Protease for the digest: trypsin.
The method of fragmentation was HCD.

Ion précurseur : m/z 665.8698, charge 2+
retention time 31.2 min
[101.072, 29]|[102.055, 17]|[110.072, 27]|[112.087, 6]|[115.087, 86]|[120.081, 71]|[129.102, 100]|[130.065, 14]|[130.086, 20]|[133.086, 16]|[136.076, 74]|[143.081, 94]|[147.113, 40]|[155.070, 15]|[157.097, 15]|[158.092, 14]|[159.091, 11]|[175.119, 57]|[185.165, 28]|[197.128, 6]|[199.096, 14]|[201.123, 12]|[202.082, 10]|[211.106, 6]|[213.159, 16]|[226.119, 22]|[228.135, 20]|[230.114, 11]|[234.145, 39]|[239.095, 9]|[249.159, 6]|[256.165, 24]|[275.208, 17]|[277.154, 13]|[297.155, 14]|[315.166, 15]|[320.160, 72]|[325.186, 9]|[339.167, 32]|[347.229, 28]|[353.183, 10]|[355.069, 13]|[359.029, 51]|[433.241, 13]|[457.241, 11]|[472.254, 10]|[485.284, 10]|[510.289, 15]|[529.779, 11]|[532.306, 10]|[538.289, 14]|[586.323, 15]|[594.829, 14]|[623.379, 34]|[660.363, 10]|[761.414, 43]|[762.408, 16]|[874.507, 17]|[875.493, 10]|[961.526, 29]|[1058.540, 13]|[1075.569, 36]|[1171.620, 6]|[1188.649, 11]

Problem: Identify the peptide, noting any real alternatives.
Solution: (carb)-VLNSLTQQEKK [99%]

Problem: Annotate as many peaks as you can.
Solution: 101.072 = imm(Q) | 102.055 = imm(E) | 115.087 = a1 | 129.102 = y1-H2O | 130.086 = y1-NH3 | 143.081 = b1 | 147.113 = y1 | 256.165 = b2 | 275.208 = y2 | 297.155 = int. LNS-H2O | 315.166 = int. LNS | 353.183 = b3-NH3 | 457.241 = b4 | 529.779 = y9-NH3^2 | 532.306 = y4 | 538.289 = y9^2 | 586.323 = y10-NH3^2 | 594.829 = y10^2 | 660.363 = y5 | 761.414 = y6 | 874.507 = y7 | 961.526 = y8 | 1058.540 = y9-NH3 | 1075.569 = y9 | 1171.620 = y10-NH3 | 1188.649 = y10

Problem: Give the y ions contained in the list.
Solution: y1, y2, y4, y5, y6, y7, y8, y9 and y10.

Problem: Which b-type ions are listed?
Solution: b1, b2 and b4.

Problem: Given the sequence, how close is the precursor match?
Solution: Referenced to the computed m/z of 665.8699, the error is -0.1 ppm.